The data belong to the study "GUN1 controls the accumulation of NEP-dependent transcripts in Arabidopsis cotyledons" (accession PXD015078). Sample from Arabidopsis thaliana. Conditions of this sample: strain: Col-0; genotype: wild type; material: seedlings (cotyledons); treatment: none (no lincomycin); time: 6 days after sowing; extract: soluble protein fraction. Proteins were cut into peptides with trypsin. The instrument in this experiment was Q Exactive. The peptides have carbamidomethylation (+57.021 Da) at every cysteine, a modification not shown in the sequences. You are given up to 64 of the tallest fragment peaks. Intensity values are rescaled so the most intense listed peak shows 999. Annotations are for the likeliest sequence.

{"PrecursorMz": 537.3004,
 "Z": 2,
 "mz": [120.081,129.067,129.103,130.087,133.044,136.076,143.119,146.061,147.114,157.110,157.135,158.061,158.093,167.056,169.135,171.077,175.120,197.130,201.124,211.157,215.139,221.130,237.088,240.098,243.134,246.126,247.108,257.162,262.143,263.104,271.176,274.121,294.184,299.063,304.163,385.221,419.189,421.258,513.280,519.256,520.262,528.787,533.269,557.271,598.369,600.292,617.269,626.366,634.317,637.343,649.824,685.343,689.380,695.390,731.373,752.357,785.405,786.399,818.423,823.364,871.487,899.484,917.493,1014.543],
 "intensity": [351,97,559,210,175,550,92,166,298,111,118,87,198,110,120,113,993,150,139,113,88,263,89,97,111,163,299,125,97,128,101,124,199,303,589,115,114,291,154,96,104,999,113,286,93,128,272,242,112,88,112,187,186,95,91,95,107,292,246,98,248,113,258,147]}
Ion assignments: 175.120 y1 +R | 689.380 y5 | 818.423 y6 +E | 917.493 y7 +V | 385.221 b3 +RVE | 513.280 b4 +Q | 626.366 b5 +L | 786.399 b6 +C | 899.484 b7 +I | 157.110 y1-18 | 158.093 y1-17 | 271.176 y2-17 | 598.369 a5 | 871.487 a7 | 528.787 precursor-17^2 | 133.044 C(cam) immonium
First choice: RVEQLCIR
Probability correct: 0.99
Other possibilities: none
Mods: only the fixed ones | Chemical formula: C44H80N16O13S | Monoisotopic mass: 1072.5811 Da | Mass error: +4.7 ppm | Explained intensity: 35% | Backbone bonds with an ion: 7 of 7 | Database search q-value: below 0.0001 | Observed mass: 1072.586 Da